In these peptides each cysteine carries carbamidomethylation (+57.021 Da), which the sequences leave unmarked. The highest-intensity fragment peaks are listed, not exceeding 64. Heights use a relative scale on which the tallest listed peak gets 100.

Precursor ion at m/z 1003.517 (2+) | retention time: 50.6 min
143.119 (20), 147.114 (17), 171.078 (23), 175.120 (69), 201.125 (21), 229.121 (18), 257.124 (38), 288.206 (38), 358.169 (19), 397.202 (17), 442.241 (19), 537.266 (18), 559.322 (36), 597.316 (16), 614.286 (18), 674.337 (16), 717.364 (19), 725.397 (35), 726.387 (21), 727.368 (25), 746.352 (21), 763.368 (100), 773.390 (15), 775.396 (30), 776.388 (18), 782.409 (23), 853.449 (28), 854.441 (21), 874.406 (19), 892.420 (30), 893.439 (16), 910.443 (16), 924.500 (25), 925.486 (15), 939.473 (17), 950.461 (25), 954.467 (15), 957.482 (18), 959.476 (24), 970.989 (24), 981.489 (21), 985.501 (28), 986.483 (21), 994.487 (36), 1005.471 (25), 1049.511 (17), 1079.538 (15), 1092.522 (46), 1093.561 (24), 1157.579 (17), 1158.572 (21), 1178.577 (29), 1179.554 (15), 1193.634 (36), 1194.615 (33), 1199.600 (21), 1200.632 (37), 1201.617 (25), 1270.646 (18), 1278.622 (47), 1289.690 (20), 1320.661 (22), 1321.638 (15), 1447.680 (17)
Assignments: 175.120 y1+; 288.206 y2+; 559.322 y5+; 674.337 y6+; 950.461 y8+; 1049.511 y9+; 1178.577 y10+; 1320.661 y11+; 201.125 b2+; 957.482 b8+; 1447.680 b12+; 773.390 y13-NH3++; 939.473 b8-H2O+; 994.487 precursor-H2O++
Sequence: VTQDELK[Methyl]EVFEDAAEIR 0.55; VTQDE[Methyl]LKEVFEDAAEIR 0.15; VTQD[Methyl]ELKEVFEDAAEIR 0.15
The doubt is over which residue is modified.
Protein's organism: Homo sapiens

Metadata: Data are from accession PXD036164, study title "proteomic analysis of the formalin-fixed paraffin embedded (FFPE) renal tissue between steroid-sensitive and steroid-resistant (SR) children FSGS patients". organism=Homo sapiens. Sample details: material: kidney biopsy, formalin-fixed paraffin-embedded; clinical group: focal segmental glomerulosclerosis (children). The proteins were cleaved with trypsin. Recorded with HCD fragmentation (instrument: Q Exactive HF).